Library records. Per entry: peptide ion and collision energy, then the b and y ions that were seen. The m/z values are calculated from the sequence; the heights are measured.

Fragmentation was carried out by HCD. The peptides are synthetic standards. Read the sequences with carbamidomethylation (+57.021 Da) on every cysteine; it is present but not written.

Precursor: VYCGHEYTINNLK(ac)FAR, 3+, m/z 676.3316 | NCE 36
picco 175.119: 35 [y1]
picco 246.156: 12 [y2]
picco 263.139: 9 [b2]
picco 282.169: 2 [y4^2]
picco 393.224: 43 [y3]
picco 563.330: 100 [y4]
picco 617.250: 15 [b5]
picco 676.414: 47 [y5]
picco 746.293: 28 [b6]
picco 790.457: 42 [y6]
picco 904.500: 67 [y7]
picco 909.356: 24 [b7]
picco 1010.404: 28 [b8]
picco 1017.584: 9 [y8]
picco 1118.632: 7 [y9]
picco 1123.488: 3 [b9]
picco 1237.531: 3 [b10]
picco 1281.695: 7 [y10]
picco 1410.738: 3 [y11]

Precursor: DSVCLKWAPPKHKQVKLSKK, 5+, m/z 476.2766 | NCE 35
picco 147.113: 78 [y1]
picco 159.113: 54 [y4^3]
picco 203.066: 34 [b2]
picco 275.208: 15 [y2]
picco 351.747: 3 [y6^2]
picco 362.240: 20 [y3]
picco 365.905: 12 [y9^3]
picco 415.777: 2 [y7^2]
picco 428.225: 4 [b11^3]
picco 440.954: 10 [y11^3]
picco 473.305: 100 [y12^3]
picco 475.324: 27 [y4]
picco 479.824: 13 [y8^2]
picco 496.984: 12 [y13^3]
picco 548.353: 44 [y9^2]
picco 559.010: 10 [y14^3]
picco 601.709: 11 [y15^3]
picco 603.419: 11 [y5]
picco 612.401: 13 [y10^2]
picco 639.403: 6 [y16^3]
picco 660.927: 61 [y11^2]
picco 692.747: 20 [y17^3]
picco 702.487: 7 [y6]
picco 709.454: 70 [y12^2]
picco 744.972: 15 [y13^2]
picco 830.546: 7 [y7]
picco 838.012: 12 [y14^2]
picco 902.059: 3 [y15^2]
picco 958.641: 5 [y8]
picco 1095.700: 5 [y9]

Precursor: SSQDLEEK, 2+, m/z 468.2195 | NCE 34
picco 147.113: 86 [y1]
picco 175.071: 54 [b2]
picco 276.155: 67 [y2]
picco 405.198: 34 [y3]
picco 518.282: 46 [y4]
picco 633.309: 100 [y5]
picco 761.368: 40 [y6]
picco 848.400: 24 [y7]

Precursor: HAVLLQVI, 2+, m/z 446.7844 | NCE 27
picco 132.102: 40 [y1]
picco 209.103: 14 [b2]
picco 231.170: 30 [y2]
picco 267.674: 23 [b5^2]
picco 308.172: 15 [b3]
picco 331.703: 14 [b6^2]
picco 421.256: 53 [b4]
picco 534.340: 75 [b5]
picco 662.398: 100 [b6]
picco 761.467: 20 [b7]